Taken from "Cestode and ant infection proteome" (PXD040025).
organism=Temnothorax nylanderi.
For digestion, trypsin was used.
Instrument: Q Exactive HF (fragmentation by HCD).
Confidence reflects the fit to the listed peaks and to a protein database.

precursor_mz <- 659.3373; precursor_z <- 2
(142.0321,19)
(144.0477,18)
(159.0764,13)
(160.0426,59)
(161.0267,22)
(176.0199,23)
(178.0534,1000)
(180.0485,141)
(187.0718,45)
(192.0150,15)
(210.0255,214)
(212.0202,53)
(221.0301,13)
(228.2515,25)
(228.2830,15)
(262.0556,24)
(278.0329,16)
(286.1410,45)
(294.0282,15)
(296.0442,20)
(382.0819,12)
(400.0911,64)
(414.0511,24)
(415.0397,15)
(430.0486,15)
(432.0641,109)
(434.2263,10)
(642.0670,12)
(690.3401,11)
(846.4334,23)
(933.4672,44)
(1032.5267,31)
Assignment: DAVVSGVQQTADK [0.90]
Formula: C54H92N16O22 | Theoretical neutral mass: 1316.6572 Da | Precursor error: +2.2 ppm | Matched intensity: 10% | Bond coverage: 6 of 12 | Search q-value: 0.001 | Residues the ladder does not order: D1-A2, G6-V7, T10-K13
Peaks accounted for: {"a2": 159.0764, "b2": 187.0718, "b3": 286.1410, "y4": 434.2263, "y6": 690.3401, "y8": 846.4334, "y9": 933.4672, "y10": 1032.5267}